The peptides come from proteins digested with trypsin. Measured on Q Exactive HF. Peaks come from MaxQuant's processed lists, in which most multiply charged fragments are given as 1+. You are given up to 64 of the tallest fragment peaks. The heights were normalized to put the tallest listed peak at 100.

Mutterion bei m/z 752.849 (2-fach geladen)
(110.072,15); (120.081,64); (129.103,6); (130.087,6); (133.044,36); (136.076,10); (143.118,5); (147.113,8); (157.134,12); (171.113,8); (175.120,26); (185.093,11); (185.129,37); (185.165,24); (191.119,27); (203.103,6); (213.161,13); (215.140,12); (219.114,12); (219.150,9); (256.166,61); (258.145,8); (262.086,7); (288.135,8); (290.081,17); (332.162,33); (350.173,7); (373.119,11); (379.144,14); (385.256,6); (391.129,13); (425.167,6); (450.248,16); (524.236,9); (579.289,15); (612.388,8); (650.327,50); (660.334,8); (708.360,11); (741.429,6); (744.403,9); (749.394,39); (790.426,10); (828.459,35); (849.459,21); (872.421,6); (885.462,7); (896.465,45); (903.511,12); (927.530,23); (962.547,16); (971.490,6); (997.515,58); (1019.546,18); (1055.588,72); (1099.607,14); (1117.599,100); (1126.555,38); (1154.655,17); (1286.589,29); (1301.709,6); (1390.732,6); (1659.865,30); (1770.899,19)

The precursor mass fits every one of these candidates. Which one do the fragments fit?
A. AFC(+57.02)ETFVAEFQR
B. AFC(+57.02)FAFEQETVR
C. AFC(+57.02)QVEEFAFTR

Final answer: A, AFC(+57.02)ETFVAEFQR.

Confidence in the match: very strong
Assignments:
m/z 120.081: immonium F
m/z 997.515: y8
m/z 650.327: y5
m/z 896.465: y7
m/z 749.394: y6
m/z 1126.555: y9
m/z 133.044: immonium C(cam)
m/z 1286.589: y10
m/z 191.119: a2
m/z 175.120: y1
m/z 450.248: y3
m/z 579.289: y4
m/z 379.144: b3
m/z 391.129: int(C(+57.02)ET)
m/z 219.114: b2
m/z 373.119: int(C(+57.02)ET-H2O)